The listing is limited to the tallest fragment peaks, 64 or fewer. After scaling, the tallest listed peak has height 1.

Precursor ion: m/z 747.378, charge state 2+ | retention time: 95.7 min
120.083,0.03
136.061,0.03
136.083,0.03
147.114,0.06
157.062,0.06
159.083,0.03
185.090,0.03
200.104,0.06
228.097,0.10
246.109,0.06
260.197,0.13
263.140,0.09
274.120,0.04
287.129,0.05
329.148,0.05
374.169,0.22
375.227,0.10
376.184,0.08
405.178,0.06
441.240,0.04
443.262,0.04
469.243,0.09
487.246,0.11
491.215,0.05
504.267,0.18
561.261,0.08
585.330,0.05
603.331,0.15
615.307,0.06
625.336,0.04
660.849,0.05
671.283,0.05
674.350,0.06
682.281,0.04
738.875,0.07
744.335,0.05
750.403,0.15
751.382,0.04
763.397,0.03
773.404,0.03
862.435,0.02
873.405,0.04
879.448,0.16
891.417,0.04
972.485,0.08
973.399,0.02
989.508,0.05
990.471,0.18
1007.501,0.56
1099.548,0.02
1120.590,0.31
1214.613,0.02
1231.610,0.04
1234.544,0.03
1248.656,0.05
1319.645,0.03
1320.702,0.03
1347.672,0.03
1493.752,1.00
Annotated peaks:
m/z 147.114: y1
m/z 260.197: y2
m/z 375.227: y3
m/z 504.267: y4
m/z 603.331: y5
m/z 750.403: y6
m/z 879.448: y7
m/z 1007.501: y8
m/z 1120.590: y9
m/z 1248.656: y10
m/z 246.109: b3
m/z 374.169: b4
m/z 487.246: b5
m/z 615.307: b6
m/z 891.417: b8
m/z 990.471: b9
m/z 1234.544: b11
m/z 585.330: y5-18
m/z 862.435: y7-17
m/z 989.508: y8-18
m/z 1231.610: y10-17
m/z 157.062: b2-18
m/z 228.097: b3-18
m/z 469.243: b5-18
m/z 873.405: b8-18
m/z 972.485: b9-18
m/z 738.875: precursor-17^2
m/z 1493.752: precursor
m/z 200.104: int(AQ)
m/z 405.178: int(QEF)
m/z 491.215: int(FVED)
m/z 120.083: immonium F
What it could be:
- SSAQIQEFVEDLK [99%]
Modified residues: none
Elemental formula: C65H104N16O24
Backbone bonds with an ion: 10 of 12
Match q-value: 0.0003
Specificity: one end was not made by the enzyme

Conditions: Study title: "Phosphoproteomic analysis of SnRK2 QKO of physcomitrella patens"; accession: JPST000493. Recorded for this sample: organism: Physcomitrella patens. Protease: trypsin. The instrument used was TripleTOF 5600.